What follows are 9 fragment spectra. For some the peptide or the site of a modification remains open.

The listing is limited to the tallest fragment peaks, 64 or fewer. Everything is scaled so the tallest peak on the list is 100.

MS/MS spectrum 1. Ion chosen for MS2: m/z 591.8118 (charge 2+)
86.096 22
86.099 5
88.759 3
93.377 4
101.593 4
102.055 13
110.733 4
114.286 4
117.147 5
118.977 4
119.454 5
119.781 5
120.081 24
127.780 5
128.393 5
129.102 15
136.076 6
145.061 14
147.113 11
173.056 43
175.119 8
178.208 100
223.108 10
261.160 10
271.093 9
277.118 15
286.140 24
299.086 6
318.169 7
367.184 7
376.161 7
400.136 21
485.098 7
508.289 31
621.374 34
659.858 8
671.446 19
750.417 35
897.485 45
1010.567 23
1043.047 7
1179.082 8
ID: [Acetyl]-ELFELGLYR as its M+1 isotope, highly likely, 90%
Matched intensity: 37% | Observed mass: 1181.609 Da (M+1 peak)
Marked peaks: 897.485 -> y7 | 750.417 -> y6 | 621.374 -> y5 | 508.289 -> y4 | 120.081 -> imm. F | 1010.567 -> y8 | 86.096 -> imm. L/I | 102.055 -> imm. E | 175.119 -> y1 | 136.076 -> imm. Y

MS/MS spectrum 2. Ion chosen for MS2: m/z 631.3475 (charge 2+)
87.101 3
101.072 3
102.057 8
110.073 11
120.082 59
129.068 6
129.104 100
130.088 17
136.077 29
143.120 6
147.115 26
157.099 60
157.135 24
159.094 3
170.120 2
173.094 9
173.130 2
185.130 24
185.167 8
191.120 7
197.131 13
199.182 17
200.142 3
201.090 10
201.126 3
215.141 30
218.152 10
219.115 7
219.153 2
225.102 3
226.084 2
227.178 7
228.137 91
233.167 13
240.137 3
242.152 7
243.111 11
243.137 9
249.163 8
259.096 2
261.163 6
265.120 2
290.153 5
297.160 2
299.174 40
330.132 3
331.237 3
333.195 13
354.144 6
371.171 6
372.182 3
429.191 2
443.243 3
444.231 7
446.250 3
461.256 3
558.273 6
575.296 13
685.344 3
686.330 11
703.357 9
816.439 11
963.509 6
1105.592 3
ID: [Acetyl]-IAAFIQNQWK as its M+1 isotope, almost certain, 99%
Matched intensity: 37% | Observed mass: 1260.680 Da (M+1 peak)
Marked peaks: 129.104 -> y1-H2O | 120.082 -> imm. F | 147.115 -> y1 | 130.088 -> y1-NH3 | 575.296 -> y4 | 333.195 -> y2 | 816.439 -> y6 | 686.330 -> y5-NH3 | 703.357 -> y5 | 444.231 -> y3-NH3 | 558.273 -> y4-NH3 | 963.509 -> y7 | 371.171 -> int QNQ | 290.153 -> int AAF | 159.094 -> imm. W | 101.072 -> imm. Q | 443.243 -> y3-H2O | 1105.592 -> y9 | 461.256 -> y3 | 429.191 -> int NQW

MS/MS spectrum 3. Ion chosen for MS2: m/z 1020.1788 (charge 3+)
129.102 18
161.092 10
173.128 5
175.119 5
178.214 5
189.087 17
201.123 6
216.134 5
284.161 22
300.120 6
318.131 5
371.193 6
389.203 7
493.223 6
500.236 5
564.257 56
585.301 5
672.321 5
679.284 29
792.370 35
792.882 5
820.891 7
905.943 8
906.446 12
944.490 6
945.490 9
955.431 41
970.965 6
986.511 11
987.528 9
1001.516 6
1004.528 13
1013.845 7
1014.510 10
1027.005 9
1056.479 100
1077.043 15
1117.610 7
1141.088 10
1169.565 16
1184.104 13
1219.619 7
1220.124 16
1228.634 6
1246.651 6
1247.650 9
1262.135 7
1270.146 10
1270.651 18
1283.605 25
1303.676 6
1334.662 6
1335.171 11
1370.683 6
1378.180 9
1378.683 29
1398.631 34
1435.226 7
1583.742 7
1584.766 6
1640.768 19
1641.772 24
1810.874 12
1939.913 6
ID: TSLSETASKVLEGLGGKDNITYIDAC[Carbamidomethyl]ASR as its M+2 isotope, almost certain, 99%
Matched intensity: 87% | Observed mass: 3057.515 Da (M+2 peak)
Marked peaks: 1056.479 -> y9 | 564.257 -> y5 | 955.431 -> y8 | 792.370 -> y7 | 1398.631 -> y12 | 679.284 -> y6 | 1378.683 -> y26(2+)+i | 1283.605 -> y11 | 1641.772 -> y15+i | 284.161 -> b3-H2O | 1640.768 -> y15 | 1270.651 -> y24(2+)+i | 189.087 -> b2 | 1220.124 -> y23(2+)+i | 1169.565 -> y10 | 1004.528 -> b10 | 1184.104 -> y22(2+) | 1810.874 -> y17 | 906.446 -> y17(2+)+i | 1335.171 -> y25(2+)+i | 986.511 -> b10-H2O | 161.092 -> a2 | 1270.146 -> y24(2+) | 1378.180 -> y26(2+) | 1027.005 -> y19(2+) | 1247.650 -> b12+i | 987.528 -> b10-H2O+i | 905.943 -> y17(2+) | 389.203 -> b4 | 1117.610 -> b11 | 1219.619 -> y23(2+) | 1583.742 -> y14 | 820.891 -> y15(2+) | 1013.845 -> prec-NH3(3+) | 371.193 -> b4-H2O | 201.123 -> int SL | 1584.766 -> y14+i | 1939.913 -> y18 | 1334.662 -> y25(2+) | 944.490 -> b19(2+) | 300.120 -> int SET-H2O | 1303.676 -> b13 | 1228.634 -> b12-H2O | 1246.651 -> b12 | 493.223 -> y4 | 175.119 -> y1 | 318.131 -> int SET | 173.128 -> int SL-CO | 672.321 -> b7-H2O | 500.236 -> b5-H2O | 216.134 -> int SK

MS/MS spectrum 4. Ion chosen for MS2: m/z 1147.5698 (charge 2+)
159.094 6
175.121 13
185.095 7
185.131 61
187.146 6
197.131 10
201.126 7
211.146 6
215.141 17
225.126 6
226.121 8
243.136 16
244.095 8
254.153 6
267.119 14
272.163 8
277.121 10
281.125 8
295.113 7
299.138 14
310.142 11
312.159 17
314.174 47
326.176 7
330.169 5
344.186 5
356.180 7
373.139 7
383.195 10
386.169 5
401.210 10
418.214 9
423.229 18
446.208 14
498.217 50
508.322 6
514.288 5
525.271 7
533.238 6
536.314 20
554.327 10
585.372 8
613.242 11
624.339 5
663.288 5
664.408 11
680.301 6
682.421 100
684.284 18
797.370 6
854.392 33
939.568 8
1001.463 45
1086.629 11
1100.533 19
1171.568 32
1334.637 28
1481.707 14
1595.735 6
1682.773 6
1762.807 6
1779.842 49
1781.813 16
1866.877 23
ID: ALEISPSNFYAVFGLADC[Carbamidomethyl]YR as its M+1 isotope, almost certain, 99%
Matched intensity: 61% | Observed mass: 2293.125 Da (M+1 peak)
Marked peaks: 185.131 -> b2 | 498.217 -> y3 | 1779.842 -> y15 | 314.174 -> b3 | 1001.463 -> y8 | 854.392 -> y7 | 1171.568 -> y10 | 1334.637 -> y11 | 1866.877 -> y16 | 1100.533 -> y9 | 684.284 -> y5 | 312.159 -> int EIS-H2O | 215.141 -> int LE-CO | 243.136 -> int LE | 299.138 -> int PSN | 1481.707 -> y12 | 446.208 -> int PSNF | 175.121 -> y1 | 613.242 -> y4 | 281.125 -> int PSN-H2O | 185.095 -> int SP | 201.126 -> int IS | 680.301 -> int PSNFYA | 1682.773 -> y14 | 1595.735 -> y13 | 797.370 -> y6 | 1762.807 -> y15-NH3 | 225.126 -> int LE-H2O | 514.288 -> b5 | 330.169 -> int EIS | 386.169 -> int SPSN

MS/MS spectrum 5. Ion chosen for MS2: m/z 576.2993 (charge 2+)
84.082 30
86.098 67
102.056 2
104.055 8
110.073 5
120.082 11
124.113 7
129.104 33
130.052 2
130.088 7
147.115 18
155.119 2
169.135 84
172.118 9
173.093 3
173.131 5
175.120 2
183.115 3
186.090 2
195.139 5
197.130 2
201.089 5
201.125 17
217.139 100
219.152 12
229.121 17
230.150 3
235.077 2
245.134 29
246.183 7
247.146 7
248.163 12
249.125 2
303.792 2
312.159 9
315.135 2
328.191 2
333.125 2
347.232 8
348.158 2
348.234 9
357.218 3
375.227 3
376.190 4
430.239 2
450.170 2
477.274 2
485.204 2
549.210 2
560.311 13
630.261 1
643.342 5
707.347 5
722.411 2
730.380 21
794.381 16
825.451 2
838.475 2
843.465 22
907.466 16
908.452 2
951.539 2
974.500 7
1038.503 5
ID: unidentified
Observed mass: 1150.584 Da

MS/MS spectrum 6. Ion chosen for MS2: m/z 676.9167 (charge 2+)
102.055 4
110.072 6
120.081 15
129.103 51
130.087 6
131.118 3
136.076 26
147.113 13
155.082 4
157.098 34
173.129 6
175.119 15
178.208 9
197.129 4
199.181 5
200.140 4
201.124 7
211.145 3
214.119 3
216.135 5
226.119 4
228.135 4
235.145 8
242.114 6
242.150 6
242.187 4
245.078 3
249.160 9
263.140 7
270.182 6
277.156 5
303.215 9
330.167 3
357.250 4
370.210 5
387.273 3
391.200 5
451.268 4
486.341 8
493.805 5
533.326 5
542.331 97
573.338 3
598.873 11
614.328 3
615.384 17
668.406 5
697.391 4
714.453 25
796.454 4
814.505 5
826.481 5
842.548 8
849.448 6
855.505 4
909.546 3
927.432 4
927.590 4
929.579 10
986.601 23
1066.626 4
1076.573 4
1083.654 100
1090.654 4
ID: [Acetyl]-LLPGSKVEVVIR as its M+1 isotope, highly likely, 90%
Matched intensity: 52% | Observed mass: 1351.819 Da (M+1 peak)
Marked peaks: 1083.654 -> y10 | 542.331 -> y10(2+) | 714.453 -> y6 | 986.601 -> y9 | 615.384 -> y5 | 175.119 -> y1 | 598.873 -> y11(2+) | 929.579 -> y8 | 486.341 -> y4 | 842.548 -> y7 | 242.114 -> int PGS | 370.210 -> int PGSK | 493.805 -> y9(2+) | 533.326 -> y10-H2O(2+) | 216.135 -> int SK | 1066.626 -> y10-NH3 | 102.055 -> imm. E | 155.082 -> int PG | 387.273 -> y3 | 211.145 -> int LP

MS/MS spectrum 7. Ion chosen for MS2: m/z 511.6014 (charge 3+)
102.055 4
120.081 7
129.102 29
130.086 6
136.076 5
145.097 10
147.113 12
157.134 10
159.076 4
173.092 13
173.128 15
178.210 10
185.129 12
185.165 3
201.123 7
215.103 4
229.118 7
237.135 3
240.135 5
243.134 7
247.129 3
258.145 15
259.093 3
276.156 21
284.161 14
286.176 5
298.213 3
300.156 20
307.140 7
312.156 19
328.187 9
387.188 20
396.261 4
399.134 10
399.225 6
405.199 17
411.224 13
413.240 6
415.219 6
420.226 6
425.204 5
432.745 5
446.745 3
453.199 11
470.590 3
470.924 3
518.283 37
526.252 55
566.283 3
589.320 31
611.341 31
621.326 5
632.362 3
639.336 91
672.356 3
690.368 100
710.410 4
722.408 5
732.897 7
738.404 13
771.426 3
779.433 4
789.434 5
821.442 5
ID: no reliable match
Observed mass: 1531.782 Da

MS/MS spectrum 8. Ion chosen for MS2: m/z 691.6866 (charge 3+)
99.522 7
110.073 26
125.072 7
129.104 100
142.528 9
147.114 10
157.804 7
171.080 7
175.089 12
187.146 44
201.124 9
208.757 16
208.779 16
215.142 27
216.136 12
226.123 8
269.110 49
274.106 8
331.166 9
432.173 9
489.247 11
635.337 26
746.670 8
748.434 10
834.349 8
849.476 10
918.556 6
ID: unassigned
Observed mass: 2072.038 Da

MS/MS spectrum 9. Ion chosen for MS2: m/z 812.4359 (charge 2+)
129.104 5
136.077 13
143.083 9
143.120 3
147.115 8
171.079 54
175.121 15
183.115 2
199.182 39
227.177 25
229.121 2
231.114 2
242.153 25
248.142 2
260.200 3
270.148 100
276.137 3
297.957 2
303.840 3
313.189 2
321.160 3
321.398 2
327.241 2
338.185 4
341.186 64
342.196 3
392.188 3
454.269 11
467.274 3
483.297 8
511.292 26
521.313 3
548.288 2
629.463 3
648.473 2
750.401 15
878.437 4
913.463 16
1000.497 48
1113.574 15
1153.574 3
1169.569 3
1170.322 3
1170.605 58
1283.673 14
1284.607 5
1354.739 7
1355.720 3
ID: unidentified
Observed mass: 1622.857 Da

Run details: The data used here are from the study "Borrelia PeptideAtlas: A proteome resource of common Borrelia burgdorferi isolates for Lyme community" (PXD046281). Biological source: Borreliella burgdorferi. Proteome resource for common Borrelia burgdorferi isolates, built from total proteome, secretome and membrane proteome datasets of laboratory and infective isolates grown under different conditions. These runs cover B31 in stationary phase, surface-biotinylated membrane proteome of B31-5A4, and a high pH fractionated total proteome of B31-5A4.